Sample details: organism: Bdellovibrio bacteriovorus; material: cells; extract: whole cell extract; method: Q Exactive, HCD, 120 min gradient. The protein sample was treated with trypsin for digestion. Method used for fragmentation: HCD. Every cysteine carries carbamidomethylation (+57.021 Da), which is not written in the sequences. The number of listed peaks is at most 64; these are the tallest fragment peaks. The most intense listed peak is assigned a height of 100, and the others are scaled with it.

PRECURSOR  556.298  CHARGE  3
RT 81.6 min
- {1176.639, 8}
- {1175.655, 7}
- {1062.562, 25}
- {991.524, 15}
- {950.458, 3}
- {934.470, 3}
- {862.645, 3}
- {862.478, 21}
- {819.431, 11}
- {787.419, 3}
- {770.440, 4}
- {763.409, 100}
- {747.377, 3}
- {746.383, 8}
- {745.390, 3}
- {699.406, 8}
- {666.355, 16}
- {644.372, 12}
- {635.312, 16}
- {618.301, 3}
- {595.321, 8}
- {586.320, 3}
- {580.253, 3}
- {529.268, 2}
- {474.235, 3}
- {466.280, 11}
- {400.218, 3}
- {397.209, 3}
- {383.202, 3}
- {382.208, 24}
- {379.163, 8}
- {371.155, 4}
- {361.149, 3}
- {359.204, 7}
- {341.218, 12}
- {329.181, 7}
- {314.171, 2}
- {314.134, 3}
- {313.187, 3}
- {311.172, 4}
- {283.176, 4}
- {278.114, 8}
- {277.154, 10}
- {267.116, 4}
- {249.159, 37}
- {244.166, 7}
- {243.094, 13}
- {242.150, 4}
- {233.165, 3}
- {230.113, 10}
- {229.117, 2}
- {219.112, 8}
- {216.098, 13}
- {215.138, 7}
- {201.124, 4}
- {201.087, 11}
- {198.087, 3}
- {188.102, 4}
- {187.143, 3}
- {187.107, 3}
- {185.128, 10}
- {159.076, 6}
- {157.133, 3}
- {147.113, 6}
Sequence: IYNTLAEVPAEYRK
Confidence: almost certain
PTMs: none | Explained intensity: 69% | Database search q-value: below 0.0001 | From protein: CoA-binding domain-containing protein (Bd3659, Q6MH94) | Residues: 60-73 | Species: Bdellovibrio bacteriovorus | Neutral mass: 1665.872 Da | Order not fixed by the main ion series: I1-Y2, N3-T4, Y12-R13
Annotation: y6 at 763.409, a2 at 249.159, y9 at 1062.562, y6^2 at 382.208, y7 at 862.478, y5 at 666.355, y8 at 991.524, internal-NT at 216.098, internal-AE at 201.087, y3 at 466.280, b2 at 277.154, internal-LA at 185.128, internal-YNT at 379.163, y4 at 595.321, y6-NH3 at 746.383, internal-YN at 278.114, y10 at 1175.655, internal-NTL at 329.181, internal-TL at 215.138, y1 at 147.113, internal-EV-CO at 201.124, internal-NTL-H2O at 311.172, internal-NT-CO at 188.102, internal-NTLA at 400.218, b4-H2O at 474.235, internal-TL-CO at 187.143, internal-NT-H2O at 198.087, internal-LA-CO at 157.133, y6-H2O at 745.390, internal-YNT-H2O at 361.149, internal-AEVP at 397.209, internal-EV at 229.117, internal-LAE at 314.171